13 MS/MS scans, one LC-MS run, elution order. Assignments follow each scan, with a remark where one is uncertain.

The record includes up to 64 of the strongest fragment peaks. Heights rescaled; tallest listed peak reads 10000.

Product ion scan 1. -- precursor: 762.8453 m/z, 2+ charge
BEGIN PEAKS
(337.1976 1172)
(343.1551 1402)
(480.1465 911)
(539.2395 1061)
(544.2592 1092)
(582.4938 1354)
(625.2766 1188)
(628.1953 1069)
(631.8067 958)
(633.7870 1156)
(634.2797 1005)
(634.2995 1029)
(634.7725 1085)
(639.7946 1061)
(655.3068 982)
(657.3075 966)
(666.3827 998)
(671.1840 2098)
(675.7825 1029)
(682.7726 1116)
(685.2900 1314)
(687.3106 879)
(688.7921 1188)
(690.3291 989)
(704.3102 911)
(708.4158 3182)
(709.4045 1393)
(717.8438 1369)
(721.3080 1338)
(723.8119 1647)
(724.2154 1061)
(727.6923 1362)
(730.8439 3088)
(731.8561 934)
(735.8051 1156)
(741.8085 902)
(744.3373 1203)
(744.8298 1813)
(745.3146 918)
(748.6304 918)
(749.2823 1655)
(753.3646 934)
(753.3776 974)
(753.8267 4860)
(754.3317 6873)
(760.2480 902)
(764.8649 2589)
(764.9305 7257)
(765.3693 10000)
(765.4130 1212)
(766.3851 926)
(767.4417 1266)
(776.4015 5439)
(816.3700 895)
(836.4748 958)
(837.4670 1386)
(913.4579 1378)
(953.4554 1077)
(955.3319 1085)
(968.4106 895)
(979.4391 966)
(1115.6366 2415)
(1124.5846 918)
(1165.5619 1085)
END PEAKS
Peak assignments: parent-NH3^2 at 754.3317; y6 at 776.4015; b6 at 749.2823; y7 at 913.4579; b6-CH4SO at 685.2900; b11^2 at 675.7825
Likeliest peptide: M[+15.9949]TFSEHPYNNLR (confidence 90%)
Molecular formula: C66H97N19O21S
Precursor mass error: -4.4 ppm
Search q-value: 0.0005
Neutral mass: 1523.676 Da

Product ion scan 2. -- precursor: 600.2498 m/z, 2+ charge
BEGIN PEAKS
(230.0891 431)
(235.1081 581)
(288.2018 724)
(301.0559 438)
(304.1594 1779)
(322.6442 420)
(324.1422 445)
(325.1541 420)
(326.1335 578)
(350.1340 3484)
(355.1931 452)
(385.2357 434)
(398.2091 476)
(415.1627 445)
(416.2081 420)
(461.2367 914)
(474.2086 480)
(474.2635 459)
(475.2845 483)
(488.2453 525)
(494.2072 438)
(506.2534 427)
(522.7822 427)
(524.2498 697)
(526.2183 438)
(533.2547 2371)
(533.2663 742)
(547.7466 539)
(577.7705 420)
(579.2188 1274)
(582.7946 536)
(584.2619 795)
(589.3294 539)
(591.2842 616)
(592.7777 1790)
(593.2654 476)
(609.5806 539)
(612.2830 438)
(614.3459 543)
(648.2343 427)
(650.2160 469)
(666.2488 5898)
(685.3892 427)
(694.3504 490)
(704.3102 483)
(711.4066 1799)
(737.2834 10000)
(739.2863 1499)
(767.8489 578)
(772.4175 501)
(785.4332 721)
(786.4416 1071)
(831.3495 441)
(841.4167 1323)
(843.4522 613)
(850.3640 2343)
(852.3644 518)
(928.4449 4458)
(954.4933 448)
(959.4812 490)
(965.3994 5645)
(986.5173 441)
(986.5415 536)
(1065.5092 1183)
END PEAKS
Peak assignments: y6 at 737.2834; y5 at 666.2488; y8 at 965.3994; b3 at 350.1340; y7 at 850.3640; y2 at 304.1594; y4 at 579.2188; b2 at 235.1081; y5-H2O at 648.2343
Likeliest peptide: SFDLASC[+57.0215]DER (confidence 99%)
Molecular formula: C48H74N14O20S
Precursor mass error: -6.2 ppm
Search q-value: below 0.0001
Neutral mass: 1198.485 Da

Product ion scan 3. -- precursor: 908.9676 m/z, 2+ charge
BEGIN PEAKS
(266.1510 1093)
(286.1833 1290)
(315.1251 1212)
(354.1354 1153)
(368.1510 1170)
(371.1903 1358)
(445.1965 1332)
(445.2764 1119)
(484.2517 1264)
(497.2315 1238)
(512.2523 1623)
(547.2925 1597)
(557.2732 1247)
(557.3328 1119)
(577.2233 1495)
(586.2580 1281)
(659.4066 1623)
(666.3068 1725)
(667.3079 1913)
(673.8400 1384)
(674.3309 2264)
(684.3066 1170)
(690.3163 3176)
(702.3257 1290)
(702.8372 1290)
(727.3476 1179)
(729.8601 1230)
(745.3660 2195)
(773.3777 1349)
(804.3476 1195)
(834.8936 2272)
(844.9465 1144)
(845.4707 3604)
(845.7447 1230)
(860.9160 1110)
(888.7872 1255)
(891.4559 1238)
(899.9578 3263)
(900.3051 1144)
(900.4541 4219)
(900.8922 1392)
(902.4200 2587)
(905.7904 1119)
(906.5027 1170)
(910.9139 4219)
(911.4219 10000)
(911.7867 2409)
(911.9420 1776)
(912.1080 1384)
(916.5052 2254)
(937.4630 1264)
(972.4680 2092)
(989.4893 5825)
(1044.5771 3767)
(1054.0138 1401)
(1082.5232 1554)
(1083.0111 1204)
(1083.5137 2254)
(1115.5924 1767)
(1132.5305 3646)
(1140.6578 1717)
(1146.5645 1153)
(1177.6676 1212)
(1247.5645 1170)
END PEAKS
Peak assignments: parent-NH3^2 at 900.4541; y10 at 1044.5771; y8 at 845.4707; parent-H2O^2 at 899.9578; a6 at 674.3309; y9 at 916.5052; a7 at 745.3660; b9 at 972.4680; y11 at 1115.5924; y6 at 659.4066; b7 at 773.3777; b6 at 702.3257; b6-H2O at 684.3066; y4 at 445.2764
Likeliest peptide: EKEDSLAQAGETINALK (confidence 90%)
Molecular formula: C76H129N21O30
Precursor mass error: -0.4 ppm
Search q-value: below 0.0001
Neutral mass: 1815.921 Da

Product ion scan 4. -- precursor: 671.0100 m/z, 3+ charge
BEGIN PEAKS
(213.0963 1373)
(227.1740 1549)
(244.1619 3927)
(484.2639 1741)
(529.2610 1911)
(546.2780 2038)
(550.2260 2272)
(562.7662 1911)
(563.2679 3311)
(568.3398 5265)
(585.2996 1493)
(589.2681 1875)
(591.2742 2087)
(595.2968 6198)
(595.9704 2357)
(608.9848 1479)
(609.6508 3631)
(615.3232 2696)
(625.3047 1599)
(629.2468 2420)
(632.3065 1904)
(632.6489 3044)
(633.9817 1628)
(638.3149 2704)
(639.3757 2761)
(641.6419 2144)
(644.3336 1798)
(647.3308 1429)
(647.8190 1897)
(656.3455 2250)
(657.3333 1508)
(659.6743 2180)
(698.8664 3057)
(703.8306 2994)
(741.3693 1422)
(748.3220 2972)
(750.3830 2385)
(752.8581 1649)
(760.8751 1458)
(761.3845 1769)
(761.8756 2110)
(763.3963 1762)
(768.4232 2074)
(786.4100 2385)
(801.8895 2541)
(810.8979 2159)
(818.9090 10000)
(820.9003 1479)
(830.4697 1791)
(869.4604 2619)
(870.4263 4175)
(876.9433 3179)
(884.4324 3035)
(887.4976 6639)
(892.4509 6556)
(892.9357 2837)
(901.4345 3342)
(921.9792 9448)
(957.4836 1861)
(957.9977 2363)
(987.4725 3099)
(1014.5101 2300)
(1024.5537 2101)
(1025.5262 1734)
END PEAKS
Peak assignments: y14^2 at 818.9090; y8 at 887.4976; y15^2 at 892.4509; b5-H2O at 595.2968; y2 at 244.1619; b8 at 987.4725; b15^2 at 884.4324; b12^2 at 703.8306; b14-H2O^2 at 801.8895; y13^2 at 750.3830; b14^2 at 810.8979; y9 at 1024.5537; b10^2 at 591.2742; y14^3 at 546.2780; b9^2 at 562.7662; y7 at 830.4697; y13-H2O^2 at 741.3693
Likeliest peptide: VQFHTC[+57.0215]TIHGPQLTFPK (confidence 99%)
Molecular formula: C92H139N25O24S
Precursor mass error: -3.2 ppm
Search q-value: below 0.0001
Neutral mass: 2010.008 Da

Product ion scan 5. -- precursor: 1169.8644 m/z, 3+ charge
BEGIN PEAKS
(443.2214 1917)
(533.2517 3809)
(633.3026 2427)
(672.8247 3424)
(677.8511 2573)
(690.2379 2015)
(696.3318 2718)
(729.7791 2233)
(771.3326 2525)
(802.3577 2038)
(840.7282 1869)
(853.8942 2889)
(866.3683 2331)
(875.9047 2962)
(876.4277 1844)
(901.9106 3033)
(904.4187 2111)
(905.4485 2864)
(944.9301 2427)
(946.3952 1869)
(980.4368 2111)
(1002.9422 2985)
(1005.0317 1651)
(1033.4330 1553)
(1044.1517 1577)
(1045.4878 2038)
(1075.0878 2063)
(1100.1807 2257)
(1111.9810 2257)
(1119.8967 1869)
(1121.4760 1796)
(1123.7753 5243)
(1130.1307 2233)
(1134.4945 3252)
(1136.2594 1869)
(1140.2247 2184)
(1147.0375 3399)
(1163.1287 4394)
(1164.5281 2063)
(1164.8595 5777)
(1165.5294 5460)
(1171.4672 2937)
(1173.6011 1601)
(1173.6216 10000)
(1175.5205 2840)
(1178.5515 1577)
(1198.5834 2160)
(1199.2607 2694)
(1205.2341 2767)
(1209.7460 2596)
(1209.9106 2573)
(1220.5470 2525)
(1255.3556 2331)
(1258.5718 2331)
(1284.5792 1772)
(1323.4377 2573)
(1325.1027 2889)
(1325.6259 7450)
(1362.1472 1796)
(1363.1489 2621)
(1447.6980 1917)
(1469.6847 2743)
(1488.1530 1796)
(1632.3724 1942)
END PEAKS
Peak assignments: y5 at 533.2517; y16^2 at 853.8942; y26^2 at 1325.1027; b19^2 at 944.9301; y11-H2O at 1258.5718; y8 at 904.4187; b20^2 at 980.4368; b4 at 443.2214; y13 at 1447.6980; b9 at 946.3952; b29^2 at 1488.1530; b10 at 1033.4330
Likeliest peptide: VDVEESEASSSVSISHSASATGNVC[+57.0215]IEEIDVDGK (confidence 90%)
Molecular formula: C142H231N39O62S
Precursor mass error: -3.7 ppm
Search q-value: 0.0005
Neutral mass: 3506.571 Da

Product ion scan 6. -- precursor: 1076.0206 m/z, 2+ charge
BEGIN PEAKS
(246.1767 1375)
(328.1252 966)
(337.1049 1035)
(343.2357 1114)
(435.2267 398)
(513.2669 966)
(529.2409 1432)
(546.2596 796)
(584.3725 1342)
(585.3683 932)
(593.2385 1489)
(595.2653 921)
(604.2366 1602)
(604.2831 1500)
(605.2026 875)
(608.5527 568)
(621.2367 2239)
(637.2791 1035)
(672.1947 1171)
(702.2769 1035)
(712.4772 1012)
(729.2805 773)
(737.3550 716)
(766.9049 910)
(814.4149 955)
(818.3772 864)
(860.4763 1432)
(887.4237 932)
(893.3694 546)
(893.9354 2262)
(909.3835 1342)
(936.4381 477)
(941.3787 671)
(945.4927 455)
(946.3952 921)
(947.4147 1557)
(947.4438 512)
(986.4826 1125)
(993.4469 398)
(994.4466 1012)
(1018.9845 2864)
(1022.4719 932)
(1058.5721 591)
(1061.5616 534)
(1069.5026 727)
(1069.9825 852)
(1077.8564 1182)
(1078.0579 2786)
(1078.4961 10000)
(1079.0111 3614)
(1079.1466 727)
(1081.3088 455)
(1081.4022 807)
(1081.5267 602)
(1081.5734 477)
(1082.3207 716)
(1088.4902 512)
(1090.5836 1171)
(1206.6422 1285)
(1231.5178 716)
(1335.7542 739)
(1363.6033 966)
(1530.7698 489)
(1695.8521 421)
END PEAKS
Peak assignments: y17^2 at 1018.9845; b5 at 621.2367; a5 at 593.2385; y2 at 246.1767; y5 at 584.3725; y9 at 1090.5836; y6 at 712.4772; b17-NH3^2 at 994.4466; b8 at 946.3952; y13 at 1530.7698
Likeliest peptide: NPMDYPVEDAFC[+57.0215]KPQLVK (confidence 90%)
Molecular formula: C96H147N23O29S2
Precursor mass error: +4.2 ppm
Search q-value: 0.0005
Neutral mass: 2150.027 Da

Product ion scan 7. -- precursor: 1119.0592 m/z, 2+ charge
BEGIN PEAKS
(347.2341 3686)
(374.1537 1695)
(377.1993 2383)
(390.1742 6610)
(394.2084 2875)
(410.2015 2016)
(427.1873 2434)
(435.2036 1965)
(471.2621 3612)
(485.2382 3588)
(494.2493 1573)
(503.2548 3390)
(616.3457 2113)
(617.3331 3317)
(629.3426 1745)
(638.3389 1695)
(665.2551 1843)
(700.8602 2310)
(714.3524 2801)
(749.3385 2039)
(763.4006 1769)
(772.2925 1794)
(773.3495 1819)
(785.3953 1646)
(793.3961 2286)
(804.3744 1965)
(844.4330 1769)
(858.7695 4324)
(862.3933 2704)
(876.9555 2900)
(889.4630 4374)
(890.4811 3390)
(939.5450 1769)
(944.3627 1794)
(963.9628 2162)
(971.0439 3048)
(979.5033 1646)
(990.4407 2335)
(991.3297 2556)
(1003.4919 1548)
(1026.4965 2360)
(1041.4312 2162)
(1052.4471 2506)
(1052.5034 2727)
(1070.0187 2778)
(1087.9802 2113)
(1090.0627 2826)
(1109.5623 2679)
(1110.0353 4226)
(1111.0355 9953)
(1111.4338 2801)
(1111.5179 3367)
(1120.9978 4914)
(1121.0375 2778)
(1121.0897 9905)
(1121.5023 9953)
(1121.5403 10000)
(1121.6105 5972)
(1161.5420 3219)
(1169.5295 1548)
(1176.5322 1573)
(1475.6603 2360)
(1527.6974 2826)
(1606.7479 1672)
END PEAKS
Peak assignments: b3 at 390.1742; y8 at 889.4630; parent-H2O^2 at 1110.0353; b4-H2O at 485.2382; b4 at 503.2548; b13-NH3 at 1527.6974; b12-H2O^2 at 714.3524; y10-H2O at 1109.5623; y3 at 377.1993; y9 at 1026.4965; b5 at 616.3457; b6 at 763.4006
Likeliest peptide: QNFLLFDMTTHPVTNTTEK (confidence 90%)
Molecular formula: C99H153N25O32S
Precursor mass error: +9.1 ppm
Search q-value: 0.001
Neutral mass: 2236.104 Da

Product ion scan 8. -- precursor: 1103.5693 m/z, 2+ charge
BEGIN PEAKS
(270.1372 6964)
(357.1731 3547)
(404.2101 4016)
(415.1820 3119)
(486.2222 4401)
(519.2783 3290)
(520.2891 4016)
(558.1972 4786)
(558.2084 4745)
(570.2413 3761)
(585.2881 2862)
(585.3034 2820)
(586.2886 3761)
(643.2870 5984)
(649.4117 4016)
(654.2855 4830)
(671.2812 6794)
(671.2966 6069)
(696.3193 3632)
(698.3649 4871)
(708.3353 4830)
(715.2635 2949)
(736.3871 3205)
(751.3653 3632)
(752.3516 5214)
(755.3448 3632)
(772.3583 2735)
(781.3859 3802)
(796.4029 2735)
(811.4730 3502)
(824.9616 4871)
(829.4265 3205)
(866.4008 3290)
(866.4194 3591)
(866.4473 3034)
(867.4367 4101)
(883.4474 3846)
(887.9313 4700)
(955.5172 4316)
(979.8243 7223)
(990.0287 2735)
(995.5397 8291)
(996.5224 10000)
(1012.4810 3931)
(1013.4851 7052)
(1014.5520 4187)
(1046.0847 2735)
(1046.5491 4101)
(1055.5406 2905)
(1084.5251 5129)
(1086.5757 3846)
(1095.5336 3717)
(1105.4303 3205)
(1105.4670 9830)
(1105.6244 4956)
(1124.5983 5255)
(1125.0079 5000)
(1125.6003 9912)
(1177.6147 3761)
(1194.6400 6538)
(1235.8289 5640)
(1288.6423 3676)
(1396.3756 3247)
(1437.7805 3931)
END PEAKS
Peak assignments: y19^2 at 995.5397; b6 at 671.2812; y12 at 1194.6400; b7-H2O at 752.3516; y6 at 698.3649; y16^2 at 824.9616; b5 at 558.2084; y9 at 955.5172; b9 at 1012.4810; b8 at 883.4474; y12-NH3 at 1177.6147; y7 at 811.4730
Likeliest peptide: DTPEDIVLEAPASGLAFHPAR (confidence 90%)
Molecular formula: C98H152N26O32
Precursor mass error: +7.9 ppm
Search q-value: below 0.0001
Neutral mass: 2205.124 Da

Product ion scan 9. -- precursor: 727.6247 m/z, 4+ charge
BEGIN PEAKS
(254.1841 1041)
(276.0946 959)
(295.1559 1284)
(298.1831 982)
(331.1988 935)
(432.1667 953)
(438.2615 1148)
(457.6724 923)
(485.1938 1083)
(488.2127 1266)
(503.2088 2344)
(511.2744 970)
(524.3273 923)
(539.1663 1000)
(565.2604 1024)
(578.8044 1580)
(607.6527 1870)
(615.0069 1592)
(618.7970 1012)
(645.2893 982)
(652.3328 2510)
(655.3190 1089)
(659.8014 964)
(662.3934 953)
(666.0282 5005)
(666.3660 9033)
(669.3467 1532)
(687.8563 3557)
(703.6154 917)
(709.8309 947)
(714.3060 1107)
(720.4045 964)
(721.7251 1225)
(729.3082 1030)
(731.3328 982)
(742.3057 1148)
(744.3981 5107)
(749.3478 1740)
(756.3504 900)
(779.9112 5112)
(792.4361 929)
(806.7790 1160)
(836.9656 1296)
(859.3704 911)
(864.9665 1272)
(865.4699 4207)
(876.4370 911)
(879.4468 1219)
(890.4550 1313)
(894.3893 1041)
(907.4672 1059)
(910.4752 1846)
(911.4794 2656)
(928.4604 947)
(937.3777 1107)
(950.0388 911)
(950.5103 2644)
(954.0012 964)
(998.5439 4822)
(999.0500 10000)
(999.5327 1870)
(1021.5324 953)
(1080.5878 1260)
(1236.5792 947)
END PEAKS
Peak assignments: y19^2 iso1 at 999.0500; y19^3 iso1 at 666.3660; y14^2 at 779.9112; y13^2 at 744.3981; y19^3 at 666.0282; y19^2 at 998.5439; y12^2 at 687.8563; y11^2 at 652.3328; b7 at 749.3478; y10^2 at 578.8044; y2-NH3 at 295.1559; y16^2 at 864.9665; b8-H2O at 894.3893; b7-H2O at 731.3328; b12 at 1236.5792; y5^2 at 331.1988; y4 at 524.3273; y18^2 at 950.0388
Likeliest peptide: VASDTQFYPGLGLALAFHDGSVHIVHR (confidence 90%)
Molecular formula: C133H199N37O37
Precursor mass error: -4.5 ppm
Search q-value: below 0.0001
Neutral mass: 2906.470 Da

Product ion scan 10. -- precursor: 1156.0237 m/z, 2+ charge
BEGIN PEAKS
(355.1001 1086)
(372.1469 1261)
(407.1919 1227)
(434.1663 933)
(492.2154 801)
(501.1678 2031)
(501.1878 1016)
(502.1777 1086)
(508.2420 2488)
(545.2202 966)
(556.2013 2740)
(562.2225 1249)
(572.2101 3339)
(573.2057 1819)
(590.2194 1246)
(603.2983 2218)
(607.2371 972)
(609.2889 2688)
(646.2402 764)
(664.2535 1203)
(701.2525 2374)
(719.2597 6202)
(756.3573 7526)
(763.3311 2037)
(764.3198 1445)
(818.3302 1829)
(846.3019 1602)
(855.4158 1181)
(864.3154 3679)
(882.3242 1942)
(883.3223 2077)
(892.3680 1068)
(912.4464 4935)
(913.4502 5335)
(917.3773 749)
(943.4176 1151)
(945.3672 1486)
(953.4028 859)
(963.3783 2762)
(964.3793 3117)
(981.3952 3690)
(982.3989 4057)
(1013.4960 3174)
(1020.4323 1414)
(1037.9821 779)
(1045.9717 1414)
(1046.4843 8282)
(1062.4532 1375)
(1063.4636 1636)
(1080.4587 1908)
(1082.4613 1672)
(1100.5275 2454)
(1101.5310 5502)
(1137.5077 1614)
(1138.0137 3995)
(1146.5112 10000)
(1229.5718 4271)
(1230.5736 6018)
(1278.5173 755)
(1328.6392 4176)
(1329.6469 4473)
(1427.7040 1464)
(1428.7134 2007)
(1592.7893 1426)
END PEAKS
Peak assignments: b5 at 603.2983; b6 at 763.3311; b8 at 1020.4323; b7 at 892.3680
Likeliest peptide: C[+57.0215]IVMVC[+57.0215]EQPEVFASAC[+57.0215]ALAR (confidence 60%)
Neutral mass: 2310.033 Da

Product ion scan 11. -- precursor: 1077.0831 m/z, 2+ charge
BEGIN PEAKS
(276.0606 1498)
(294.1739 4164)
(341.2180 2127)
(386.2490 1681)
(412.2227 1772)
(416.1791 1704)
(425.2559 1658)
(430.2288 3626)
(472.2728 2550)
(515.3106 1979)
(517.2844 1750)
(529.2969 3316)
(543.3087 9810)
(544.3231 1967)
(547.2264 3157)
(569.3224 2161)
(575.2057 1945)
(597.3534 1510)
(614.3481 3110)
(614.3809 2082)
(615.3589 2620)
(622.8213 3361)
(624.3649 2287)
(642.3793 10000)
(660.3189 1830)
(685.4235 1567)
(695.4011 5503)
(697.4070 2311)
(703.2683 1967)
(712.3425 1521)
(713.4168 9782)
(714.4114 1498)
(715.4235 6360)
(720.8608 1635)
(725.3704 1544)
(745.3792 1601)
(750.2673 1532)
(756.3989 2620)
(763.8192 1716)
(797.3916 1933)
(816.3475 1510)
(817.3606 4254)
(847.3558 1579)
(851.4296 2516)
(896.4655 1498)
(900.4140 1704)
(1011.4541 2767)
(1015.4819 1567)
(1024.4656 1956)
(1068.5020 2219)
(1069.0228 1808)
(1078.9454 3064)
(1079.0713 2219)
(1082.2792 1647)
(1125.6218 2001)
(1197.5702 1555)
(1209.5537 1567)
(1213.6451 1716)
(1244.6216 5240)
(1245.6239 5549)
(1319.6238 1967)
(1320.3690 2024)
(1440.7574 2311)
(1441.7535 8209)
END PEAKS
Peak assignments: b7 at 642.3793; b6 at 543.3087; b8 at 713.4168; y11 iso1 at 1245.6239; b8-H2O at 695.4011; y11 at 1244.6216; b5 at 430.2288; y11^2 at 622.8213; y14^2 at 756.3989; y13 at 1440.7574; b7-H2O at 624.3649; a7 at 614.3809; b5-H2O at 412.2227; a8 at 685.4235
Likeliest peptide: AVSTALVAPVPAPDNTVFEVR (confidence 90%)
Molecular formula: C97H157N25O30
Precursor mass error: -0.5 ppm
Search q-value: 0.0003
Neutral mass: 2152.152 Da

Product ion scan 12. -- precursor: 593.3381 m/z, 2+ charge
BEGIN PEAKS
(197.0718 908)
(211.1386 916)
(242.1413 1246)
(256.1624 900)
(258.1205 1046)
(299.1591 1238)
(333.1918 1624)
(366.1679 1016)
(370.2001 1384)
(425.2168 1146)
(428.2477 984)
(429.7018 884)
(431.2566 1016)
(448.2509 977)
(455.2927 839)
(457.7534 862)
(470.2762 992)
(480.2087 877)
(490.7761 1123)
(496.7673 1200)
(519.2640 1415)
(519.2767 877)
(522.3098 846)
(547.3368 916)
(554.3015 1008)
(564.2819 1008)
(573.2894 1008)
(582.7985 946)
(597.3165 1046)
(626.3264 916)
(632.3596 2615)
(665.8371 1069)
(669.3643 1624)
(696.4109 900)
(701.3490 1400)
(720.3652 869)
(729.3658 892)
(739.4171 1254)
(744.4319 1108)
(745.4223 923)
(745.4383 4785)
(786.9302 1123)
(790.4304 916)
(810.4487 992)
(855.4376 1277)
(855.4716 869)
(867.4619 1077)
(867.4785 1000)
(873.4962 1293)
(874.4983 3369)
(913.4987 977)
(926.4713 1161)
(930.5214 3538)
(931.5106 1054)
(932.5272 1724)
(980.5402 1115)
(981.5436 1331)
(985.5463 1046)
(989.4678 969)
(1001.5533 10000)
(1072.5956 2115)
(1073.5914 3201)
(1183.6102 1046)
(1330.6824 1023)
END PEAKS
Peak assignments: y8 at 1001.5533; y5 at 745.4383; y7 at 930.5214; y4 at 632.3596; y9 at 1072.5956; y2 at 333.1918; y6 at 873.4962; y7-NH3 at 913.4987; b3 at 256.1624; y3 at 519.2767
Likeliest peptide: LAAGQLLWWK (confidence 99%)
Molecular formula: C59H88N14O12
Precursor mass error: -7.6 ppm
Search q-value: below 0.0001
Neutral mass: 1184.662 Da

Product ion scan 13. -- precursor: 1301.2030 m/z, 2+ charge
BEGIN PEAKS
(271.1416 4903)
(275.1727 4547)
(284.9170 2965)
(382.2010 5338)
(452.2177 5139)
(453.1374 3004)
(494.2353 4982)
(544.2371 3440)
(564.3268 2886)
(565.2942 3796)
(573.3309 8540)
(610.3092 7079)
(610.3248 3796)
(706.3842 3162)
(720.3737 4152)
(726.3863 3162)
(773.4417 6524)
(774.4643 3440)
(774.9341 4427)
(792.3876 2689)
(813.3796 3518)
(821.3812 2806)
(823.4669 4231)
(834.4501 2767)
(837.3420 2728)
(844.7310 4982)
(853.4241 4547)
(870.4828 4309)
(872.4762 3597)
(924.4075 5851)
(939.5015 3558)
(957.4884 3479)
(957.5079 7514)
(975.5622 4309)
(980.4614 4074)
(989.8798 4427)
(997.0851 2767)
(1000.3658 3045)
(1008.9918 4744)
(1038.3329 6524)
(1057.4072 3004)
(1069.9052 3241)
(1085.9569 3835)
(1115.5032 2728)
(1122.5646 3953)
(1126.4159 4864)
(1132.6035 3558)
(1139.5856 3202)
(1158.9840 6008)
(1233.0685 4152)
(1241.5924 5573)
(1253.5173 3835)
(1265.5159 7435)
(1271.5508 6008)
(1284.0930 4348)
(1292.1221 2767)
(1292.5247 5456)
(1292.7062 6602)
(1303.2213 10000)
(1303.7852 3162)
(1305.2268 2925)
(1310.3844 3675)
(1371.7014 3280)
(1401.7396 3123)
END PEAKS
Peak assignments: y6 at 573.3309; b9 at 957.5079; parent-NH3^2 at 1292.7062; y8 at 773.4417; y3 at 275.1727; b8 at 870.4828; b6 at 610.3248; b9-H2O at 939.5015; b7-NH3 at 706.3842
Likeliest peptide: EPLGNVLFSPIC[+57.0215]LSTSLSLAQVGAK (confidence 65%); or PELGNVLFSPIC[+57.0215]LSTSLSLAQVGAK (confidence 25%)
The order of two neighbouring residues is in doubt.
Neutral mass: 2600.391 Da

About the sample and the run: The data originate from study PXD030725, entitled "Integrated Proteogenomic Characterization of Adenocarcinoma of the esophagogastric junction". The material is from Homo sapiens. Recorded for this sample: material: esophagogastric junction tissue. Peptides were generated by digestion with trypsin. MS instrument: autoflex.